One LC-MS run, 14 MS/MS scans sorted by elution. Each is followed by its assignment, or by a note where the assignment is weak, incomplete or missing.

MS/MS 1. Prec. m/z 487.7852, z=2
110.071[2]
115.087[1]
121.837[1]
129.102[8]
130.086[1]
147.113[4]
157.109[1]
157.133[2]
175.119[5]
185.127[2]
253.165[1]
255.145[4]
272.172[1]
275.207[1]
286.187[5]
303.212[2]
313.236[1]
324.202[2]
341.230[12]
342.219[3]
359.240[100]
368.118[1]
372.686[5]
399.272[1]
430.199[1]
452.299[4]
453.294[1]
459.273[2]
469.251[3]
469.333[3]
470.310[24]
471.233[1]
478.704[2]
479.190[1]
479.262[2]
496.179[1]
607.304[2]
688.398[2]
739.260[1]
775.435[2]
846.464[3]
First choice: KASPASASKK (85%); other (15%)
Annotation:
ion	m/z
y1+	147.113
y2+	275.207
y7+	688.398
y8+	775.435
y9+	846.464
y1-H2O+	129.102
y1-NH3+	130.086

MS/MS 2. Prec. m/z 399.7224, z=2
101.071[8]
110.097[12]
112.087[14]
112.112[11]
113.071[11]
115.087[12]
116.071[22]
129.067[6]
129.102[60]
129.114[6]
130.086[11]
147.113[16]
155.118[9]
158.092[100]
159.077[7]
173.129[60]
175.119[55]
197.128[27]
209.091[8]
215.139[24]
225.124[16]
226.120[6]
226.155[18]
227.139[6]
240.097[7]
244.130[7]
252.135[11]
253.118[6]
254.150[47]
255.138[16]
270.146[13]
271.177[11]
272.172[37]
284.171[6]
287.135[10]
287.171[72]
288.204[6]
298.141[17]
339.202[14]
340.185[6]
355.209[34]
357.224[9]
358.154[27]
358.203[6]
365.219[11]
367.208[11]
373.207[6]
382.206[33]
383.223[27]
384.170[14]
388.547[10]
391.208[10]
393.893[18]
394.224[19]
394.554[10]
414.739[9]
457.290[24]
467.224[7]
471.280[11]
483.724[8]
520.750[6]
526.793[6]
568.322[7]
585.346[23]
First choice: no reliable match

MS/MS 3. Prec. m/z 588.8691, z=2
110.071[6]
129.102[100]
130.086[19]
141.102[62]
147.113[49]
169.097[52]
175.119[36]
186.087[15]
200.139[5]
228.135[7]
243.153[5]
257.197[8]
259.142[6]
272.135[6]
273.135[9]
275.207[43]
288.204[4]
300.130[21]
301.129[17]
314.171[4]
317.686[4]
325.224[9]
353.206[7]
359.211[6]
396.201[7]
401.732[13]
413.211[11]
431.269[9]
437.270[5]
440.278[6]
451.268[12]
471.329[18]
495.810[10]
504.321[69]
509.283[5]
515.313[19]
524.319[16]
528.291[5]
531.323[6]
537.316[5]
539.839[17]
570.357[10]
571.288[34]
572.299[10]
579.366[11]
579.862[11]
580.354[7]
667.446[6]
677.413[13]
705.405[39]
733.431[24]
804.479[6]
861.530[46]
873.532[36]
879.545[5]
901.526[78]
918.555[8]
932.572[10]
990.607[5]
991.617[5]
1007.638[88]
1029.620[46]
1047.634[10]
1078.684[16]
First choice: no reliable match

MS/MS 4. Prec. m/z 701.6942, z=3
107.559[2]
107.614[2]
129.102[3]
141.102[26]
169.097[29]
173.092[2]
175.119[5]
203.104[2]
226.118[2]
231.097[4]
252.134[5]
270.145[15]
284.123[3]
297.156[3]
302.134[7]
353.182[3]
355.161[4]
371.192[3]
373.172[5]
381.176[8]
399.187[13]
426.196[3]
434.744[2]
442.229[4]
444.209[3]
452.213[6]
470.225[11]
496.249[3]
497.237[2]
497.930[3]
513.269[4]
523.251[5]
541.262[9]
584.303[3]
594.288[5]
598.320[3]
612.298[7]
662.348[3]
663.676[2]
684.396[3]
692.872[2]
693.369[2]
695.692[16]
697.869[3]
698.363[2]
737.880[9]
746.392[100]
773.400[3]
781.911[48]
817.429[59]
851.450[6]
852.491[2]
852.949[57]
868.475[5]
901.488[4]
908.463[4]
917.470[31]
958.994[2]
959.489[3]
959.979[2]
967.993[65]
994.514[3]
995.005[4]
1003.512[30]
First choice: none found

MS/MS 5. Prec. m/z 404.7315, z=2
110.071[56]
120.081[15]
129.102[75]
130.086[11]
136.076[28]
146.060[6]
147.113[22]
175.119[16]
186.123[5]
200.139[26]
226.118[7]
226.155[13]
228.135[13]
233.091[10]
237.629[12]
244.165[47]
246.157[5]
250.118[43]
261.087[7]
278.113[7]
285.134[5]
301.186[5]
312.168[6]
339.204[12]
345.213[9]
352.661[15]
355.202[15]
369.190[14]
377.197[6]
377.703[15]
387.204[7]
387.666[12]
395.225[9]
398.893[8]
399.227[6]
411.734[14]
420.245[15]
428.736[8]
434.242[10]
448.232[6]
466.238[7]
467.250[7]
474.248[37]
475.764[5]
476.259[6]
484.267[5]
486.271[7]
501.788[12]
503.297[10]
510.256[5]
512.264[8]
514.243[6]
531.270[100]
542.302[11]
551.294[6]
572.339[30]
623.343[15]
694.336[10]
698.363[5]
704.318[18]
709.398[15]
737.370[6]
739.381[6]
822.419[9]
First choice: not identified

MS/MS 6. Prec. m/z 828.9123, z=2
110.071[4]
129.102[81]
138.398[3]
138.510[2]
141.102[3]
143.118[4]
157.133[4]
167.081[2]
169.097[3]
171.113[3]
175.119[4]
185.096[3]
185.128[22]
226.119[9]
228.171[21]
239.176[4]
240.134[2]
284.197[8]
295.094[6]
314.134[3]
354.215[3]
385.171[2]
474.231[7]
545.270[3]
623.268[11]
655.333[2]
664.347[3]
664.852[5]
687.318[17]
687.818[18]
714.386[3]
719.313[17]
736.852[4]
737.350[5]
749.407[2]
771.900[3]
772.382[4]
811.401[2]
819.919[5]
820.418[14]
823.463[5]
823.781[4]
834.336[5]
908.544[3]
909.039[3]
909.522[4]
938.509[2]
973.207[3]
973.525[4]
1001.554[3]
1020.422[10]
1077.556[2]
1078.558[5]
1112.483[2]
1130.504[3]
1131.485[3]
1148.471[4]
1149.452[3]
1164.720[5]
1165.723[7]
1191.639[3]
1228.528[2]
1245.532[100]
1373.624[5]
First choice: K[Acetyl]IKSGDYEDKEFR (25%); other (75%)
Annotation:
ion	m/z
y1+	175.119
y10+	1245.532
y10++	623.268
y11+	1373.624
y11++	687.318
b2+	284.197
a1+	143.118
p-H2O++	819.919
y11++ isotope	687.818

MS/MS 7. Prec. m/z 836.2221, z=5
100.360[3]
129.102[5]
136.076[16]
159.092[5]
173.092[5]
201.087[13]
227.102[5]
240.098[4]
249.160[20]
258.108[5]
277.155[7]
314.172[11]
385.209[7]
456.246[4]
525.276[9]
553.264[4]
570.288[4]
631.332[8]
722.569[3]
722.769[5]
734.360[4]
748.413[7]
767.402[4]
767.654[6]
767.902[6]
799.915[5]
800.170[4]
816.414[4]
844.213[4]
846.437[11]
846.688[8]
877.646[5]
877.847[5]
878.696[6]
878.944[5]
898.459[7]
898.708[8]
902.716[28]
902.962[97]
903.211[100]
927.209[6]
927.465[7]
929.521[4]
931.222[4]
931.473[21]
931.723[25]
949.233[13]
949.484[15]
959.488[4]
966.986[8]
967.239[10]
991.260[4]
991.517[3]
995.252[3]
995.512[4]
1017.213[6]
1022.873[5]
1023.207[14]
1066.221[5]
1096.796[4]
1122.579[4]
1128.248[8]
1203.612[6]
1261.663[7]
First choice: AELAANPEWEPFVQMQRQHLLDLRDRALDNMSGVAR (60%); other (40%)
Annotation:
ion	m/z
y7+	734.360
y14+++	525.276
y26+++	1022.873
b2+	201.087
b3+	314.172
b4+	385.209
b5+	456.246
b6+	570.288
b6-NH3+	553.264
a2+	173.092
imm W	159.092
y26+++ isotope	1023.207

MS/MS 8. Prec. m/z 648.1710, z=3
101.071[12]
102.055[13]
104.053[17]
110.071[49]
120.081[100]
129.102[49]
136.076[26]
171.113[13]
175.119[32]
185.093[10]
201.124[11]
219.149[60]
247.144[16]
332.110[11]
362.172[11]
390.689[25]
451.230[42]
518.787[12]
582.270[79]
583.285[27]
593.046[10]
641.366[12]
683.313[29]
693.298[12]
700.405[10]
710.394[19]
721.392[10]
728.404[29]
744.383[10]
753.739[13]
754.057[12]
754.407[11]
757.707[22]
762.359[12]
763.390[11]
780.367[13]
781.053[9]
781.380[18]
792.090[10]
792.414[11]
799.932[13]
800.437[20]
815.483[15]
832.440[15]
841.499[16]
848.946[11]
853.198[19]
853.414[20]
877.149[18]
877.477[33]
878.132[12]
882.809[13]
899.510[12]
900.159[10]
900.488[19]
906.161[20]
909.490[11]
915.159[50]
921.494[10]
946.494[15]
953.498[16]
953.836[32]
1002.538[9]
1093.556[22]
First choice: no confident match

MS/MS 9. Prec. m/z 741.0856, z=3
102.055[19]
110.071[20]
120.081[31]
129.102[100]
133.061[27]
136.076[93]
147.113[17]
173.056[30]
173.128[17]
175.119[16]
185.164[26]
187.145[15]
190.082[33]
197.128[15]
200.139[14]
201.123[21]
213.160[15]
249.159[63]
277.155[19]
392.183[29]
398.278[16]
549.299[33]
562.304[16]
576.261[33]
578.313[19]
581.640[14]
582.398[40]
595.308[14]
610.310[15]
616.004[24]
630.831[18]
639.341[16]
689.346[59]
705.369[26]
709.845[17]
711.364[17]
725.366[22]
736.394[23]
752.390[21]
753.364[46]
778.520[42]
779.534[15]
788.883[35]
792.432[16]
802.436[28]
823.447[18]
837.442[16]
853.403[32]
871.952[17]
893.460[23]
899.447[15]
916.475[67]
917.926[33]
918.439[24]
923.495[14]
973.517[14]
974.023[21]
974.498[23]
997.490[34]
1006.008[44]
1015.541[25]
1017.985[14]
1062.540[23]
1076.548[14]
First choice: no confident match

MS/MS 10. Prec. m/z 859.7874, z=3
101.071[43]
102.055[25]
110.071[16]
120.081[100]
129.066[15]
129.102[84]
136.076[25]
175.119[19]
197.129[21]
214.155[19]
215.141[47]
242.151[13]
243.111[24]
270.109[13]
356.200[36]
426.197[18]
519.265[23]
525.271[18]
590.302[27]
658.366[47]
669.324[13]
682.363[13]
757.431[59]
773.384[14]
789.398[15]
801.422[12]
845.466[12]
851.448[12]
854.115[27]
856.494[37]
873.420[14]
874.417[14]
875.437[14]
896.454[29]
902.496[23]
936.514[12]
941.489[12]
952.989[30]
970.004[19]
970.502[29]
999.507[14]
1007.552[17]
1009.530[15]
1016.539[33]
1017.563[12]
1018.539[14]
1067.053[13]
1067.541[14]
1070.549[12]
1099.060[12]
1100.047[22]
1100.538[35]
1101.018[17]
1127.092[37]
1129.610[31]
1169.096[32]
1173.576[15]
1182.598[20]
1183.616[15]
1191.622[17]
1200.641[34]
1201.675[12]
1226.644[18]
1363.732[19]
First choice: unassigned

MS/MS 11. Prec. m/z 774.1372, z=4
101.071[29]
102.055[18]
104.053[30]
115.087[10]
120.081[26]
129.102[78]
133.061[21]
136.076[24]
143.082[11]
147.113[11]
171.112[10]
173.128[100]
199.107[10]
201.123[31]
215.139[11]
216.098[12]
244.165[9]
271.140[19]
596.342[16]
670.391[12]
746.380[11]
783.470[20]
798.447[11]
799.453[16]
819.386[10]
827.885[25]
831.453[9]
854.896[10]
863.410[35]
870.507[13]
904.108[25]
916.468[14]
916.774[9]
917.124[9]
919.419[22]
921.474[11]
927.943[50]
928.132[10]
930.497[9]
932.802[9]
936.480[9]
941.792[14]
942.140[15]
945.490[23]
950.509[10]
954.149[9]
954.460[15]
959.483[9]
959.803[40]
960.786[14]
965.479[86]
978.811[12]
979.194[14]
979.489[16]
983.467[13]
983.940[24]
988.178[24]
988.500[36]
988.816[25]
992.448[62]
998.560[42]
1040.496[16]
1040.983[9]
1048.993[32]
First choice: unidentified

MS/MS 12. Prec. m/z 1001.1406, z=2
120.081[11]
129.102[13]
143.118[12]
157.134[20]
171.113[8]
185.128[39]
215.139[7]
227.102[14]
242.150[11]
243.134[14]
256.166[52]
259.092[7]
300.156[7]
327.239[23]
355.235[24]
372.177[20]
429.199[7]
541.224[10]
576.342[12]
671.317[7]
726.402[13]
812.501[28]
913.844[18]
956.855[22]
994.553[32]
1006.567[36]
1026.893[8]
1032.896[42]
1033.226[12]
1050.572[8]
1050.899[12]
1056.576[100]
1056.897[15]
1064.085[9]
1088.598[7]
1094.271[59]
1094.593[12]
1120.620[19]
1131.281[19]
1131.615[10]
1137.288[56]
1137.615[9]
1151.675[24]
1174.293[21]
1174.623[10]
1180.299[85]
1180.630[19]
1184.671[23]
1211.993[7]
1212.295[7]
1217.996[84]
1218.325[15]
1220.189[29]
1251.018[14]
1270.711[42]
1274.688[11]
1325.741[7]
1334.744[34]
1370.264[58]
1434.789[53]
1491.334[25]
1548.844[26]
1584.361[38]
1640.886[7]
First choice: no peptide assigned

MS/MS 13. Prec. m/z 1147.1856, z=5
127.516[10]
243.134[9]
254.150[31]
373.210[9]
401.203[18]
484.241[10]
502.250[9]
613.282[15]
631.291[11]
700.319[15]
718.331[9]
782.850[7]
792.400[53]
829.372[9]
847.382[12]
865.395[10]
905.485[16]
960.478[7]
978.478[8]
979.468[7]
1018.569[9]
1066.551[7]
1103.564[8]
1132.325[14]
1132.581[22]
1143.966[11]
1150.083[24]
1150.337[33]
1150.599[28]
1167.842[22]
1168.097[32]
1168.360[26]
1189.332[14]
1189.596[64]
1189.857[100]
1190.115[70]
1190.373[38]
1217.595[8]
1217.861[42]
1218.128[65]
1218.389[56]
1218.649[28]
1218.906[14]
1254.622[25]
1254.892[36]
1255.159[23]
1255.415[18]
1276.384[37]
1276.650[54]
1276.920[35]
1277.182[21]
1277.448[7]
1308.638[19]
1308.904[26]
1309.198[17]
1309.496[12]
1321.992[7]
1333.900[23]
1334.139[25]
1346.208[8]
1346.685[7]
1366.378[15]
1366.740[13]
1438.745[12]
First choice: not identified

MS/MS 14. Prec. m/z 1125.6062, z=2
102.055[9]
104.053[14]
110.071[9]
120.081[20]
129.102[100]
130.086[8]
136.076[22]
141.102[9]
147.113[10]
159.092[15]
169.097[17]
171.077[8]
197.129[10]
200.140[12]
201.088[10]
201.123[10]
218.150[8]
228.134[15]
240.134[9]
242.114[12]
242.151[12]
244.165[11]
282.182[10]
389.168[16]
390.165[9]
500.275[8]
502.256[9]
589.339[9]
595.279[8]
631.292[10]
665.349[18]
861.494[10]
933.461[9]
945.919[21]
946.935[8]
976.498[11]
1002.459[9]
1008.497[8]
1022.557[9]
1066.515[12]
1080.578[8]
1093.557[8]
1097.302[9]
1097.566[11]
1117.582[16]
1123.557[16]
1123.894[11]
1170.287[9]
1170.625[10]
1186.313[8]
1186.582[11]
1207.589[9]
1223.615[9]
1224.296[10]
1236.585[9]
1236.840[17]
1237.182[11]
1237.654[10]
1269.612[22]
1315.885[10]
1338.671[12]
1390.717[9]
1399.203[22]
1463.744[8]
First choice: unidentified

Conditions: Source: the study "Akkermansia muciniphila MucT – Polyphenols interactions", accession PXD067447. Sample: Akkermansia muciniphila ATCC BAA-835. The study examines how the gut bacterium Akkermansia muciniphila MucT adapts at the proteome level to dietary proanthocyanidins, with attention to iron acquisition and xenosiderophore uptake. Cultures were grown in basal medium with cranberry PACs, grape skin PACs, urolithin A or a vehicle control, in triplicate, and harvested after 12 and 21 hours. The sample: strain: MucT (ATCC BAA-835); material: cells; medium: basal medium; treatment: vehicle control; time: 21 h. Digestion protease: trypsin. Spectra from Orbitrap Exploris 480, fragmentation method HCD.